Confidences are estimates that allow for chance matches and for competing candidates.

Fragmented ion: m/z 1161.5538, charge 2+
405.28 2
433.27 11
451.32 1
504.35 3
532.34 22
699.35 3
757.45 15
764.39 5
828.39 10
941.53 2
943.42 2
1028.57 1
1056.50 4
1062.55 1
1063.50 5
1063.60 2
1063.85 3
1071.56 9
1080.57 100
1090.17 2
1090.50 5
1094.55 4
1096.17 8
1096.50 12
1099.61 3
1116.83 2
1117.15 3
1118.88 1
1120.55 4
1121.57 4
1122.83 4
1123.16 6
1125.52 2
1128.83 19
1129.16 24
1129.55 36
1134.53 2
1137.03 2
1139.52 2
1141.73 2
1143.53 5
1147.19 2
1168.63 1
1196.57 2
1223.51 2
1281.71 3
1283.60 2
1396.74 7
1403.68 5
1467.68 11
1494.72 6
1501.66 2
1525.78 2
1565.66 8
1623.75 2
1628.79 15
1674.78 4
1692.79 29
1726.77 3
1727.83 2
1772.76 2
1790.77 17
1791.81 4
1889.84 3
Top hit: [+304.2071]-QVPQPSSAS[+79.9663]LDEYTLM[+15.9949]R, 0.98
Mods: a TMTpro tag on the N-terminus, phosphorylation on S9 and oxidation on M16
Monoisotopic mass: 2321.0935 Da
Share of listed intensity explained: 46%
Bonds covered: 10 of 16
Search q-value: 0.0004
From protein: Insulin receptor substrate 2 (Irs2, P81122)
Observed mass: 2321.093 Da
Fragment matches:
- 405.28: a1
- 433.27: b1
- 504.35: a2
- 532.34: b2
- 699.35: y5
- 757.45: b4
- 764.39: y6-CH4SO
- 828.39: y6
- 941.53: b6
- 943.42: y7
- 1028.57: b7
- 1056.50: y8
- 1099.61: b8
- 1125.52: y9-H3PO4
- 1129.55: precursor-CH4SO²⁺
- 1168.63: b9-H3PO4
- 1196.57: y10-H3PO4
- 1223.51: y9
- 1281.71: b10-H3PO4
- 1283.60: y11-H3PO4
- 1396.74: b11-H3PO4
- 1467.68: y13-H3PO4
- 1494.72: b11
- 1501.66: y13-CH4SO
- 1525.78: b12-H3PO4
- 1565.66: y13
- 1623.75: b12
- 1692.79: y15-H3PO4
- 1726.77: y15-CH4SO
- 1772.76: y15-H2O
- 1790.77: y15
- 1889.84: y16

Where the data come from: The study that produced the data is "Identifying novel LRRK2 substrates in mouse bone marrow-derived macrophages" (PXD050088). Sample source (organism): Mus musculus. Experimental condition: material: bone marrow-derived macrophages. Protein cleavage by trypsin. Fragmentation by CID; spectra measured on Orbitrap Eclipse.